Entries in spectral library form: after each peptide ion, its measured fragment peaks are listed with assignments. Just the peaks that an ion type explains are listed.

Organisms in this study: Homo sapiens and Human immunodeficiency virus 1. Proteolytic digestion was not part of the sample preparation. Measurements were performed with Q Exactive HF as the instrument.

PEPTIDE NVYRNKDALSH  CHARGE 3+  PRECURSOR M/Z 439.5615
110.071 86 immonium H
136.076 32 immonium Y
156.077 75 y1
186.124 72 a2
225.098 14 y2-H2O
243.109 33 y2
427.230 16 y4
542.257 12 y5
1085.552 13 y9-H2O
1103.559 100 y9
1202.628 27 y10
1316.671 15 precursor
How sure: 0.99

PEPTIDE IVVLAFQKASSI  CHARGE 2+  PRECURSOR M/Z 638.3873
120.081 57 immonium F
132.102 21 y1
185.165 64 a2
213.160 100 b2
219.134 18 y2
284.197 11 internal VLA
312.228 41 b3
383.265 7 internal VVLA
505.298 16 y5
633.357 11 y6
780.424 30 y7
851.461 36 y8
964.545 18 y9
1063.613 16 y10
How sure: 0.99

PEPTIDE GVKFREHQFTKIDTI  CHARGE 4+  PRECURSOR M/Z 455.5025
129.102 100 a2
132.102 32 y1
233.150 13 y2
826.469 27 a7
854.463 46 b7
982.521 34 b8
1129.589 12 b9
1212.627 17 b10-H2O
1230.639 22 b10
1358.733 21 b11
1443.825 13 a12
1453.807 28 b12-H2O
1471.818 13 b12
1586.843 26 b13
1659.895 18 a14
1669.882 29 b14-H2O
1687.890 13 b14
How sure: 0.99

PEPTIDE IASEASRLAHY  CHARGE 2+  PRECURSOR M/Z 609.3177
84.044 11 immonium E-H2O
86.097 85 immonium L/I
102.055 8 immonium E
110.071 72 immonium H
136.076 29 immonium Y
157.134 24 a2
182.081 11 y1
185.128 30 b2
272.160 6 b3
301.129 5 y2-H2O
319.140 26 y2
715.372 11 b7
746.393 13 y6
817.431 21 y7
828.460 7 b8
871.496 7 a9
899.493 59 b9
946.474 12 y8
1008.557 21 a10
1033.505 89 y9
1036.551 29 b10
1104.542 53 y10
1217.625 100 precursor
How sure: 0.99